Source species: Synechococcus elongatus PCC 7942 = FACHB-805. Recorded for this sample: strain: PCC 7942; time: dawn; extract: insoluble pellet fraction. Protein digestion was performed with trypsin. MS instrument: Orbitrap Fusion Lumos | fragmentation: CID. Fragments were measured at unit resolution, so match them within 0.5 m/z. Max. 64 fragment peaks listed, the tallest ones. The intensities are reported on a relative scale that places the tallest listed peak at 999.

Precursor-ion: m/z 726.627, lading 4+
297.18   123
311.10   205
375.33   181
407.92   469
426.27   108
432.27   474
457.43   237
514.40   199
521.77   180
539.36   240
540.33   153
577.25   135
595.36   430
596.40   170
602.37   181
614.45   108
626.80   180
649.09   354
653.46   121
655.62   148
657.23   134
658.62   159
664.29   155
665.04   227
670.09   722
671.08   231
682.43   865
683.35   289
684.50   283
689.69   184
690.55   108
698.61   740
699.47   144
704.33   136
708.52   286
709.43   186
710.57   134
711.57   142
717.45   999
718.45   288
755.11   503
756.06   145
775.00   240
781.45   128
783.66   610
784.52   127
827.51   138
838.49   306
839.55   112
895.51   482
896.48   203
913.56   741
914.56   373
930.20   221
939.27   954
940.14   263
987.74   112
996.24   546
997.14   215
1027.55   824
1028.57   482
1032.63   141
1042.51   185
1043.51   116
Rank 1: [+229.1629]-GPAFDPVNPDGVGLPAQFGGVSYGTVR
Posterior probability: 0.99
Not ruled out: nothing close
Matched intensity: 60%; Bond coverage: 14 of 26; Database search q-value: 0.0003; Measured neutral mass: 2902.479 Da
Peak assignments: y3 = 375.33; y4 = 432.27; y5 = 595.36; y6 = 682.43; y7 = 781.45; y8 = 838.49; y9 = 895.51; y10 = 1042.51; y10²⁺ = 521.77; y13²⁺ = 670.09; y15²⁺ = 755.11; y19²⁺ = 939.27; y20²⁺ = 996.24; b4 = 602.37; b5 = 717.45; b7 = 913.56; b8 = 1027.55; b14²⁺ = 783.66; y5 M+1 = 596.40; y6 M+1 = 683.35; b5 M+1 = 718.45; y8 M+1 = 839.55; y9 M+1 = 896.48; b7 M+1 = 914.56; b8 M+1 = 1028.57; y10 M+1 = 1043.51